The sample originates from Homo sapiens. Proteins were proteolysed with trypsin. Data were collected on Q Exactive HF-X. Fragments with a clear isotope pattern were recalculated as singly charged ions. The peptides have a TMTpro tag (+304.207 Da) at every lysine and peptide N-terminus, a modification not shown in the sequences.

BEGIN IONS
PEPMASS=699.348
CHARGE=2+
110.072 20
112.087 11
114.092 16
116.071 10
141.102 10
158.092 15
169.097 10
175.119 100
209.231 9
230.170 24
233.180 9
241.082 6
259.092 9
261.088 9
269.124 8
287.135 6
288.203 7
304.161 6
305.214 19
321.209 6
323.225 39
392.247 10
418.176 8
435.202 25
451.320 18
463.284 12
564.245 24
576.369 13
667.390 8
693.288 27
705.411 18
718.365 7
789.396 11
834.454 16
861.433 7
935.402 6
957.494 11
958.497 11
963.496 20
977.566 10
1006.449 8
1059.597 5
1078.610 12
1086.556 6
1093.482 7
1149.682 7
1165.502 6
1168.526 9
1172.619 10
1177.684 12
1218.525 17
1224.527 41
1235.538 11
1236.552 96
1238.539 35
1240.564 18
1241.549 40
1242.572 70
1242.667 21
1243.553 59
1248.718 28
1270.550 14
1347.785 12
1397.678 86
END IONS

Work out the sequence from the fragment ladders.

The neutral mass calculated from the precursor m/z 699.348 and charge 2+ is 1396.681 Da.

With water plus a proton (19.018) as the starting point, the y ladder from the C-terminus reads:
y1 175.119: +156.101 = R
y2 304.161: +129.042 = E
y3 435.202: +131.041 = M
y4 564.245: +129.043 = E
y5 693.288: +129.043 = E
y 1006.449: +313.161 = an open gap
Mass difference, last y ion to MH+: 391.24 = S with the terminal +304.21

b series (read from the N-terminus; start 1.007, a proton):
b1 392.247: +391.240 = S with the terminal +304.21
b2 463.284: +71.037 = A
b3 576.369: +113.085 = L/I
b4 705.411: +129.042 = E
b5 834.454: +129.043 = E
b6 963.496: +129.042 = E
What remains between the final b ion and the whole peptide (MH+, less water)? 416.18 = an open gap

It matches SALEEEMER, which is 1396.683 Da by calculation. Caveat: nothing in these steps tells L from I.

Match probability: 99%
Fragment annotation:
- 112.087: R-17 immonium
- 158.092: y1-17
- 175.119: y1
- 287.135: y2-17
- 304.161: y2
- 305.214: intact tag
- 392.247: b1
- 418.176: y3-17
- 435.202: y3
- 463.284: b2
- 564.245: y4
- 576.369: b3
- 693.288: y5
- 705.411: b4
- 834.454: b5
- 963.496: b6
- 1006.449: y8